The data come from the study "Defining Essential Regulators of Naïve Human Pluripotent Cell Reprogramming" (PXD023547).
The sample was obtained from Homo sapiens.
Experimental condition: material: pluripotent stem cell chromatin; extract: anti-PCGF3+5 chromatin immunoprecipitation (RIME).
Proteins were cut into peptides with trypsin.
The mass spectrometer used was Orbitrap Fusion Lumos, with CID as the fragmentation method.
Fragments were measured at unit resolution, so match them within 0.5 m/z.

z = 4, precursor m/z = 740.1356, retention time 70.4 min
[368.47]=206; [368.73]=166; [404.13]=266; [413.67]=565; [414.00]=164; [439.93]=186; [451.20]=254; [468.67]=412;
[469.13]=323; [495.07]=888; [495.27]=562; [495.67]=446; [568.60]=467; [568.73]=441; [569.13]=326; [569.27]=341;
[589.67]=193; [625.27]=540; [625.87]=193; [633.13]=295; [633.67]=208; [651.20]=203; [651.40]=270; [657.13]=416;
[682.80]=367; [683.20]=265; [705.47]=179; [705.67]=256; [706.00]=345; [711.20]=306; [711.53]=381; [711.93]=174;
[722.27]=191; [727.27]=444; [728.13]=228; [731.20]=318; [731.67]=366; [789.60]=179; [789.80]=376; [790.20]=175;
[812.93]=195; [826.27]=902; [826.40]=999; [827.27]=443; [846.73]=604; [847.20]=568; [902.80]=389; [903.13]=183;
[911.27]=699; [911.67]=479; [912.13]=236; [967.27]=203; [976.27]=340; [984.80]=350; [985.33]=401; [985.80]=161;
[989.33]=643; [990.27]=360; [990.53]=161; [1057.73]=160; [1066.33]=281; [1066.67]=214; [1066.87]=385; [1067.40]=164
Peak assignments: 826.40 (b5+), 911.27 (y12++), 989.33 (b6+), 846.73 (y11++), 727.27 (b4+), 827.27 (b5+ isotope), 657.13 (y13+++), 985.33 (y13++), 711.53 (y14+++), 789.80 (y10++), 990.27 (b6+ isotope), 1066.33 (y14++), 404.13 (y4++), 728.13 (b4+ isotope), 589.67 (y6++), 368.73 (y3++)
ID: [+304.2071]-GFAFVYFENVDDAK[+114.0317]EAK[+304.2071]ER (confidence 0.80)
Measured neutral mass: 2956.513 Da